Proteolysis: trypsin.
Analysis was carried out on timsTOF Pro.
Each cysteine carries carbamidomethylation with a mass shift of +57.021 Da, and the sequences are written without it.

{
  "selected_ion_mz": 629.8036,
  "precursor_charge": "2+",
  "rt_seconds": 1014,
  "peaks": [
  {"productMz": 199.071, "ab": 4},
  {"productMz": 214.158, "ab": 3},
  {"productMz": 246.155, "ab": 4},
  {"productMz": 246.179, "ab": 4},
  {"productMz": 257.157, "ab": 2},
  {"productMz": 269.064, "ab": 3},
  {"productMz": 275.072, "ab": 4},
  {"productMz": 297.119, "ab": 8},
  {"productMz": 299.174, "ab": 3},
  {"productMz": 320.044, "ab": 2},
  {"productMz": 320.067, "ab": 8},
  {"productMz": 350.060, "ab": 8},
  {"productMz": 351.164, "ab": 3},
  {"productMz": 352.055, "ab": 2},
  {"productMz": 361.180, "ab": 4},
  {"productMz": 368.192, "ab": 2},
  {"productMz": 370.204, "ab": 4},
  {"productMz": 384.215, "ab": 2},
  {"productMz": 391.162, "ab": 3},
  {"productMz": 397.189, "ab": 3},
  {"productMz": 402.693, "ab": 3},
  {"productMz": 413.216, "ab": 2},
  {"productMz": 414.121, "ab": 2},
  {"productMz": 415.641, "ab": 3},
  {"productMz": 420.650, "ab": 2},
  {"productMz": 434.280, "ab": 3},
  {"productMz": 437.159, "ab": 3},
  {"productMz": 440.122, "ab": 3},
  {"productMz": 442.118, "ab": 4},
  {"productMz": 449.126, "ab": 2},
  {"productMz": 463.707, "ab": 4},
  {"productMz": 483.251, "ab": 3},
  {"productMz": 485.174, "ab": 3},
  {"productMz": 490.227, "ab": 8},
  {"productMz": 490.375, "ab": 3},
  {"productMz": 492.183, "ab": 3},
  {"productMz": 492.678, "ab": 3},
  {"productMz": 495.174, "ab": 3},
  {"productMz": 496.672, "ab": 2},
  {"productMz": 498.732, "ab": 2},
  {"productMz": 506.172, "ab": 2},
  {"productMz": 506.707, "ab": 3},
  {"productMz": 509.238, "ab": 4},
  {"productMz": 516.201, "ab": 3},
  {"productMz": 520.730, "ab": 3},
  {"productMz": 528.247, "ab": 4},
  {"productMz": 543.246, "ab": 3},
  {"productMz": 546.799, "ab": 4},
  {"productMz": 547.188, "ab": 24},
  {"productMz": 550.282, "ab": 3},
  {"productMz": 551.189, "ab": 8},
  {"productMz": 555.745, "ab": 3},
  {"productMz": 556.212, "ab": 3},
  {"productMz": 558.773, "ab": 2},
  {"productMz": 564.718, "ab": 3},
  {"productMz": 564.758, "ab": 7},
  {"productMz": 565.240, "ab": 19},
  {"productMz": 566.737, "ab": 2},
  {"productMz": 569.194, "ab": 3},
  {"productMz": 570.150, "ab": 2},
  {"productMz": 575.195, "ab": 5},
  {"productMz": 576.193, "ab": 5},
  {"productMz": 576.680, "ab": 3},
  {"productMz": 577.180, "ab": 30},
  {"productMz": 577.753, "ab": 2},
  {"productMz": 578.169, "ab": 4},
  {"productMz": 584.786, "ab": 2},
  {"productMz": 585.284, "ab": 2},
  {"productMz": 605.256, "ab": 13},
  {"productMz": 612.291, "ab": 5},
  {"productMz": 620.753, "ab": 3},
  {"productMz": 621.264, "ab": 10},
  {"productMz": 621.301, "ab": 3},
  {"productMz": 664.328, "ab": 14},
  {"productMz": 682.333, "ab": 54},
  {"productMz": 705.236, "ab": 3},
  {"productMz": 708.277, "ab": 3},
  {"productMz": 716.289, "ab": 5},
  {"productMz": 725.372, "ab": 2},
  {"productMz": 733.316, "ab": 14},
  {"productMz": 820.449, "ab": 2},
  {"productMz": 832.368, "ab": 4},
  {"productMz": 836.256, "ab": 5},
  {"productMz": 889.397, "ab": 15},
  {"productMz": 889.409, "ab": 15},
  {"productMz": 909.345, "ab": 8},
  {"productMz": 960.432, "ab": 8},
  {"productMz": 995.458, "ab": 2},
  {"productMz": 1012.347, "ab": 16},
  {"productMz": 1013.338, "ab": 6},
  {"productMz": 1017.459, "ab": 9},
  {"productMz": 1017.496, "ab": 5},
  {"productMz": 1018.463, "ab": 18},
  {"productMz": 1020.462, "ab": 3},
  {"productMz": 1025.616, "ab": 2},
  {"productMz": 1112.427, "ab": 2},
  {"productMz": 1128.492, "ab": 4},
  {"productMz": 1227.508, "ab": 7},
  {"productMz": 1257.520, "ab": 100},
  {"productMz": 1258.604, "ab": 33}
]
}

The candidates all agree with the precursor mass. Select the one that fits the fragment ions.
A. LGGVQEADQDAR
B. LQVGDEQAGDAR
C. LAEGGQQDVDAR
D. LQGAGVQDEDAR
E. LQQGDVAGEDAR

Which one? D, LQGAGVQDEDAR. Matching the b and y ions to the spectrum gives 2 for A, 4 for B, 2 for C, 12 for D and 8 for E.

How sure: 0.99
Assigned peaks: [(214.16, "a2"), (246.16, "y2"), (299.17, "b3"), (361.18, "y3"), (370.20, "b4"), (490.23, "y4"), (509.24, "y10^2+"), (564.76, "y11-NH3^2+"), (605.26, "y5"), (621.30, "precursor-NH3^2+"), (716.29, "y6-NH3"), (733.32, "y6"), (832.37, "y7"), (889.40, "y8"), (960.43, "y9"), (995.46, "b10-H2O"), (1017.46, "y10"), (1128.49, "y11-NH3"), (1258.60, "precursor")]